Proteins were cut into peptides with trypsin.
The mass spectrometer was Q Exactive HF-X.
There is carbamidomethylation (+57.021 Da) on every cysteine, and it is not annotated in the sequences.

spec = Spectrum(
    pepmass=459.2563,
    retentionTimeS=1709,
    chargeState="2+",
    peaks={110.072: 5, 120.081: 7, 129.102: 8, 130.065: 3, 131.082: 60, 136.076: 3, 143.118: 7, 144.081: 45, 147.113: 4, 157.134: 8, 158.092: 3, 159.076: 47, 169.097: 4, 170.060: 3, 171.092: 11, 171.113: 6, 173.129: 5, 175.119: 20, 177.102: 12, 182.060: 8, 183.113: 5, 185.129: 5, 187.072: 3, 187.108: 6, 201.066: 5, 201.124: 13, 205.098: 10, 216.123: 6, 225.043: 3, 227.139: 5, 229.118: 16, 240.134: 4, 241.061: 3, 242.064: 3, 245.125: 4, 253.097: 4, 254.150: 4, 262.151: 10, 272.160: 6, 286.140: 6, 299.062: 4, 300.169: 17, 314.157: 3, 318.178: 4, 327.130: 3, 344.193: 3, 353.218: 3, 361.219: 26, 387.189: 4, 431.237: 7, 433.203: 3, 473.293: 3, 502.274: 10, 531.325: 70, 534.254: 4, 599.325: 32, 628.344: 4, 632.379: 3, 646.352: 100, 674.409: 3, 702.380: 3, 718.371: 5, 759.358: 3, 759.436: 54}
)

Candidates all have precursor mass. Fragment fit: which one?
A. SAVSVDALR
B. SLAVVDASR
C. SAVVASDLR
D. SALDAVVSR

D, that is, SALDAVVSR.

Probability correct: 99%
Ion assignments: 131.08 (a(2)); 143.12 (int. AV-CO); 157.13 (int. AL-CO); 158.09 (y(1)-NH3); 159.08 (b(2)); 169.10 (int. VS-H2O); 171.11 (int. AV); 175.12 (y(1)); 185.13 (int. AL); 187.07 (int. DA); 187.11 (int. VS); 201.12 (int. LD-CO); 229.12 (int. LD); 245.13 (y(2)-NH3); 254.15 (b(3)-H2O); 262.15 (y(2)); 272.16 (b(3)); 286.14 (int. DAV); 344.19 (y(3)-NH3); 361.22 (y(3)); 387.19 (b(4)); 531.33 (y(5)); 628.34 (y(6)-H2O); 646.35 (y(6)); 759.44 (y(7))